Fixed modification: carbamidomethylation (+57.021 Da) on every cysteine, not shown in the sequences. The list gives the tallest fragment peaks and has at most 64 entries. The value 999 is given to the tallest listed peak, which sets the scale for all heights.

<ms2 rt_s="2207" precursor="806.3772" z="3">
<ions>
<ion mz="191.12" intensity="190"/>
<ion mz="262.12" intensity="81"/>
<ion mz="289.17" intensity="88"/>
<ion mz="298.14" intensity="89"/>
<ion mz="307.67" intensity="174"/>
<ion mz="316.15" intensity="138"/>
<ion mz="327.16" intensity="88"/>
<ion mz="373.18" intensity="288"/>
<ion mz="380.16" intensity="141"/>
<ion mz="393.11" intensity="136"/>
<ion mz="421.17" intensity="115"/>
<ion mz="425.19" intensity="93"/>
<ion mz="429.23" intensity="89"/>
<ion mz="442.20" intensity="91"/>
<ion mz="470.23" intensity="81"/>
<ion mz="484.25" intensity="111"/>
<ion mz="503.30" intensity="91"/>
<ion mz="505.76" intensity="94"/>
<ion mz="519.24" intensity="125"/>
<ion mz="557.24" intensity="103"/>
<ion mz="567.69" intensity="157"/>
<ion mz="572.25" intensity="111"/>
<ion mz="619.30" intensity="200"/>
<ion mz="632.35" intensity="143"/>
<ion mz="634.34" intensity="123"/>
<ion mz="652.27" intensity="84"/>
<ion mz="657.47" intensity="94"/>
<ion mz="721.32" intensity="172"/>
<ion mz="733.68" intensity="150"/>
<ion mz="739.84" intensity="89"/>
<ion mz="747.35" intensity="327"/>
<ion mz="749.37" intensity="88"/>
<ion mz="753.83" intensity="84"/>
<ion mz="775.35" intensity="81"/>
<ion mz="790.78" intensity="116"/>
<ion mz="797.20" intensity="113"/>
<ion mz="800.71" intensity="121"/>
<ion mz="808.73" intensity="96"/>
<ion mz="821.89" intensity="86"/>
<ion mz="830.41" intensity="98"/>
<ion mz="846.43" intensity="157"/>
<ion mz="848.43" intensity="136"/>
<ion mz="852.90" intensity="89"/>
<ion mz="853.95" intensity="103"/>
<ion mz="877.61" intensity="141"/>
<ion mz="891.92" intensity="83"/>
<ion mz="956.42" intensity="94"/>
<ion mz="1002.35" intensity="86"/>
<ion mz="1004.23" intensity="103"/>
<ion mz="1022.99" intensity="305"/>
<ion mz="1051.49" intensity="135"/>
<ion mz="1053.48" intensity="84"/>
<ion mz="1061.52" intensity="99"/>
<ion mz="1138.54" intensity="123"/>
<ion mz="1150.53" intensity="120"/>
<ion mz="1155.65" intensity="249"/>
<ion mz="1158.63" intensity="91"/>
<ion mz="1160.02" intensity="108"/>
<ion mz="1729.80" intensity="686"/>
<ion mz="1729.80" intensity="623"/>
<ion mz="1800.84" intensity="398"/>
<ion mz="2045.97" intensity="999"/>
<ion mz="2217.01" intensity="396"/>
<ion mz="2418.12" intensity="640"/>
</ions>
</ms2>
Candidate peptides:
#1 VTDGPFASFNGSVEYVDEEKAR [0.99]
Precursor mass error: -3.5 ppm | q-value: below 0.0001 | Species: Caulobacter vibrioides | Neutral mass: 2416.110 Da
Assigned peaks:
ion	m/z
b3-H2O	298.14
y5-H2O++	307.67
b3	316.15
b4	373.18
b5	470.23
y4	503.30
y10++	619.30
y5	632.35
y13-NH3++	739.84
y6	747.35
b8	775.35
precursor-NH3+++	800.71
y14++	821.89
y7	846.43
y16-H2O++	891.92
y18++	1022.99
y19++	1051.49
y9	1138.54
y21-H2O++	1150.53
y15	1729.80
y16	1800.84
y20	2217.01

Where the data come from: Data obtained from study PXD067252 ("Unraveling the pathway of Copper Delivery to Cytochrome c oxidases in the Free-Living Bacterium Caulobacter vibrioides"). Organism: Caulobacter vibrioides NA1000. Sample details: strain: NA1000; material: whole cells. The digesting enzyme was trypsin. The instrument was timsTOF Pro.